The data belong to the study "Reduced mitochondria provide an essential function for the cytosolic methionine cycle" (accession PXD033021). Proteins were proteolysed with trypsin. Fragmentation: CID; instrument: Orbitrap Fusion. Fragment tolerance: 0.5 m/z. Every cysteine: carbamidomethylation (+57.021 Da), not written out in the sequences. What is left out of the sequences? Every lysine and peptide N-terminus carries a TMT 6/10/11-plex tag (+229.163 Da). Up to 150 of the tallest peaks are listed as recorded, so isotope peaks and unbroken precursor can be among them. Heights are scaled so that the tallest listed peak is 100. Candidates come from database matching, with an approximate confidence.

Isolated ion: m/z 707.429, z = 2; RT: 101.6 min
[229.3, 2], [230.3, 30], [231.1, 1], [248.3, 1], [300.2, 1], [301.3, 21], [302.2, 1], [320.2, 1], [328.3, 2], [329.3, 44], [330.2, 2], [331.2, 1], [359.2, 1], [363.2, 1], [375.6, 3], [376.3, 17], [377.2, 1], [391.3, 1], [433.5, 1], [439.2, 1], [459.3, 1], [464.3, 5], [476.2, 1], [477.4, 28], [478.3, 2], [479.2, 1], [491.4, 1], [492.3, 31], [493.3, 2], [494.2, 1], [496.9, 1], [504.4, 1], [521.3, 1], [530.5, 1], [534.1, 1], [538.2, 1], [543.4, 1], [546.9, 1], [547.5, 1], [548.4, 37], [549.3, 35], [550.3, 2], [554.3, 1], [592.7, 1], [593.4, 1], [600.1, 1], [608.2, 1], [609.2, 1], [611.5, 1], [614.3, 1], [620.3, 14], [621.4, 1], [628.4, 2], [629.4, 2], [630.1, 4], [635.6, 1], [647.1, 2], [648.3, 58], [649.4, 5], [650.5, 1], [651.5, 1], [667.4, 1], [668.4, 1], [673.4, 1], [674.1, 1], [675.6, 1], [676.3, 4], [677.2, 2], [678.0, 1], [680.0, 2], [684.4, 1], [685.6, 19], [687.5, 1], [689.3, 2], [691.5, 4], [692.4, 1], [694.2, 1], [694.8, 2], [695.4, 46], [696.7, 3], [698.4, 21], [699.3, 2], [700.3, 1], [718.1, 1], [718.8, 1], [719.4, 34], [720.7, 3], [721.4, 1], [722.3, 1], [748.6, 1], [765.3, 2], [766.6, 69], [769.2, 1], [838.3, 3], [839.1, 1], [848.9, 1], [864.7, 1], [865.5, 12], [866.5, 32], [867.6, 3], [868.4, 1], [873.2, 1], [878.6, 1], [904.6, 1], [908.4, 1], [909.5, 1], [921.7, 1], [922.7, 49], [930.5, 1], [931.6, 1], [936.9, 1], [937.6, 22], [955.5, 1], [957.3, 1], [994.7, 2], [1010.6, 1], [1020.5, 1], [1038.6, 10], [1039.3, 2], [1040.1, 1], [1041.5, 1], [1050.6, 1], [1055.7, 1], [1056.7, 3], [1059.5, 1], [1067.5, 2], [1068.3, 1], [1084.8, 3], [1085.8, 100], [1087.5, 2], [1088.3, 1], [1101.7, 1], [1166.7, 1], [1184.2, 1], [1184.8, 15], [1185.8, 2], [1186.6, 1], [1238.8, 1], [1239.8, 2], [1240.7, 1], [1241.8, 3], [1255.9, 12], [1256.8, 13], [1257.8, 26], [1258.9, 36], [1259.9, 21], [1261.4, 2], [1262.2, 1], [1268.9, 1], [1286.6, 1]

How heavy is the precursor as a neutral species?
(m/z − 1.00728) × 2 = 1412.843 Da.

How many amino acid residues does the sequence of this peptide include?
Residues: 9.

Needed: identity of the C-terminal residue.
Lysine, written K.

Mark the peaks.
376.3 y1 +K | 477.4 y2 +T | 548.4 y3 +A | 695.4 y4 +F | 766.6 y5 +A | 865.5 y6 +V | 922.7 y7 +G | 1085.8 y8 +Y | 329.3 b1 +V | 492.3 b2 +Y | 648.3 b4 +GV | 719.4 b5 +A | 866.5 b6 +F | 937.6 b7 +A | 1038.6 b8 +T | 1067.5 y8-H2O | 301.3 a1 | 464.3 a2 | 620.3 a4 | 691.5 a5 | 698.4 precursor-H2O++ | 377.2 y1 isotope | 478.3 y2 isotope | 493.3 b2 isotope | 649.4 b4 isotope | 867.6 b6 isotope

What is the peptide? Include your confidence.
VYGVAFATK
Assignment confidence: very strong

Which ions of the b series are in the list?
b1, b2, b4, b5, b6, b7 and b8.

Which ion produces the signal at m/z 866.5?
At m/z 866.5: b6, corresponding to the first 6 residues (VYGVAF), charge 1+.

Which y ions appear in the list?
y1, y2, y3, y4, y5, y6, y7 and y8.

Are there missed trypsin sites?
None.